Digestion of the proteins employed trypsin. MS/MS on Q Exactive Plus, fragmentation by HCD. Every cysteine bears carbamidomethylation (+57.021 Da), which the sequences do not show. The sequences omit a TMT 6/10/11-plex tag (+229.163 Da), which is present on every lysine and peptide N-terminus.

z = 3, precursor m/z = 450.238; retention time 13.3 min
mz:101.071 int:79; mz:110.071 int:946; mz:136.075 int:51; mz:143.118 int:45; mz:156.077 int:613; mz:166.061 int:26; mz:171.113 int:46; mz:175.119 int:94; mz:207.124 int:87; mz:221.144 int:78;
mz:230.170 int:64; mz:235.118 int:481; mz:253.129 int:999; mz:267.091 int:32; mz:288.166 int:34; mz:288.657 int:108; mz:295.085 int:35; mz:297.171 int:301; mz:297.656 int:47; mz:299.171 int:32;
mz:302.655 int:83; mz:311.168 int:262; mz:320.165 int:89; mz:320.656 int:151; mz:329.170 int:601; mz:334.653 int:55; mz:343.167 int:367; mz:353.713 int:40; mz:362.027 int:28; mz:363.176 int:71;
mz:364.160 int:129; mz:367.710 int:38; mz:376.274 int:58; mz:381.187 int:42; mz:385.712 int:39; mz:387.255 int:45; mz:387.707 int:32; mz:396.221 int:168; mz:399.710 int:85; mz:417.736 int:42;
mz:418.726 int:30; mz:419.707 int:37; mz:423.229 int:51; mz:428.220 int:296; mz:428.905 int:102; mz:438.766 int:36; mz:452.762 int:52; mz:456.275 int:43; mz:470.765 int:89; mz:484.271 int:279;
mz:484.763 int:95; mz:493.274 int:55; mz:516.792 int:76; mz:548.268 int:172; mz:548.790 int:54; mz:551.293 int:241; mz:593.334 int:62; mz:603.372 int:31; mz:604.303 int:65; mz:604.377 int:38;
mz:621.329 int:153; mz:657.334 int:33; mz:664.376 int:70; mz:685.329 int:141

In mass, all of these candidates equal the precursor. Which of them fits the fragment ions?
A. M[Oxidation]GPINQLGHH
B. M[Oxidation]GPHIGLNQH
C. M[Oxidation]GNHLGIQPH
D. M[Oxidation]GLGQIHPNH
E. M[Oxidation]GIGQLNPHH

Answer C: M[Oxidation]GNHLGIQPH.

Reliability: firm, 99%
Fragment assignments: 156.077 = y(1)+, 253.129 = y(2)+, 381.187 = y(3)+, 551.293 = y(5)+, 664.376 = y(6)+, 548.268 = b(3)+, 685.329 = b(4)+, 343.167 = b(4)++, 399.710 = b(5)++, 428.220 = b(6)++, 484.763 = b(7)++, 548.790 = b(8)++, 235.118 = y(2)-H2O+, 363.176 = y(3)-H2O+, 364.160 = y(3)-NH3+, 484.271 = b(3)-CH4SO+, 621.329 = b(4)-CH4SO+, 334.653 = b(4)-NH3++, 419.707 = b(6)-NH3++, 657.334 = a(4)+, 428.905 = p-CH4SO+++, 143.118 = int. LG-CO, 171.113 = int. LG, 299.171 = int. GIQ, 396.221 = int. GIQP, 101.071 = imm(Q), 110.071 = imm(H), 230.170 = intact tag